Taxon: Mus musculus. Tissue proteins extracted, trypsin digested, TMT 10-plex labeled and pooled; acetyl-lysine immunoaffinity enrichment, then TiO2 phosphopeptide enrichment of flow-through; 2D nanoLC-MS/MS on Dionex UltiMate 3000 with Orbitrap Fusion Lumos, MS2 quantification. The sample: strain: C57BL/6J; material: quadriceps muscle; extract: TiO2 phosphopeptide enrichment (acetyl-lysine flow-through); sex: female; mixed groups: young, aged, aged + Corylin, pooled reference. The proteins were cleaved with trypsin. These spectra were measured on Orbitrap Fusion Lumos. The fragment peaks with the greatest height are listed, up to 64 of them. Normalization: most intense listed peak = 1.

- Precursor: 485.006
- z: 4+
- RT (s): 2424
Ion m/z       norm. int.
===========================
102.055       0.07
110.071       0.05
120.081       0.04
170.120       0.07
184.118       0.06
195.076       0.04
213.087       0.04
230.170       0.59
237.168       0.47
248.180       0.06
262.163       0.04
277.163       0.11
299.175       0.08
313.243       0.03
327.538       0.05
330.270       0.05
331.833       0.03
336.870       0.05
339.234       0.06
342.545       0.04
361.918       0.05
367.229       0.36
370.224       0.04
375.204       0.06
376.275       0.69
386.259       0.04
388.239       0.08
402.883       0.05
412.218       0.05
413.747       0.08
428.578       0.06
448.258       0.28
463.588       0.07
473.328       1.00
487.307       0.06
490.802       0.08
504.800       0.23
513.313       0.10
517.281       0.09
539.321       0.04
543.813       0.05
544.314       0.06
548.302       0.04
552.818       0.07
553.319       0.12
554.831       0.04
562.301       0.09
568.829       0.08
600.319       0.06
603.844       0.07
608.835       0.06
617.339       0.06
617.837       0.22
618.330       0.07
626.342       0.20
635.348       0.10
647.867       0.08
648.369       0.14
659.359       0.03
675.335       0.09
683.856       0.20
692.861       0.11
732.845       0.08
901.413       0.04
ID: (+229.16)-HVGFRS(+79.97)LQDDPK(+229.16) - very high, 99%
Modifications: a TMT 6/10/11-plex tag on the N-terminus, phosphorylation on S6 and a TMT 6/10/11-plex tag on K12; Bonds covered: 8 of 11; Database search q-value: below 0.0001; Residues whose order the peaks leave open: V2-G3, F4-R5, L7-Q8
Peaks accounted for: 110.071 [Imm-H], 120.081 [Imm-F], 184.118 [b1++], 213.087 [DP internal], 230.170 [tag ion], 237.168 [y2++], 262.163 [b3++], 331.833 [b6+++], 339.234 [a1+], 367.229 [b1+], 376.275 [y1+], 412.218 [b8+++], 413.747 [b5++], 448.258 [b6-H3PO4++], 473.328 [y2+], 504.800 [b7-H3PO4++], 568.829 [b8-H3PO4++], 626.342 [b9-H3PO4++], 675.335 [b9++], 683.856 [b10-H3PO4++], 732.845 [b10++]